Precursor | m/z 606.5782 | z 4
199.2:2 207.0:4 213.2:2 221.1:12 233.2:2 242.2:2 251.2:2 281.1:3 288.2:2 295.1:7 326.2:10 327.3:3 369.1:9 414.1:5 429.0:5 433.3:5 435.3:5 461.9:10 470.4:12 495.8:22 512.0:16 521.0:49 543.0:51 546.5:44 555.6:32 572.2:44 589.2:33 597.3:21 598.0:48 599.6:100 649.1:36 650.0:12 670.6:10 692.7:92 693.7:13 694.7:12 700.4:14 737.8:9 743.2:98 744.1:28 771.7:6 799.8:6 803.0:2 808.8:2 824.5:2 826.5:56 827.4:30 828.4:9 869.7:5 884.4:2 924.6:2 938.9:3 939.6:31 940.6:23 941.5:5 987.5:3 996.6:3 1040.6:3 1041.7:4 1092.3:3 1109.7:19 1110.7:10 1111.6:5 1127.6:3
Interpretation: none found
Observed mass: 2422.284 Da

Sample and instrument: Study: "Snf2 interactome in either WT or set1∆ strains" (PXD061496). Organism of origin: Saccharomyces cerevisiae. Experimental condition: material: Snf2-GFP affinity purification; extract: GFP nanobody pull-down, in-gel trypsin digest. enzyme=trypsin. MS instrument: Orbitrap Fusion. Low-resolution MS/MS; allow 0.5 m/z on fragment masses.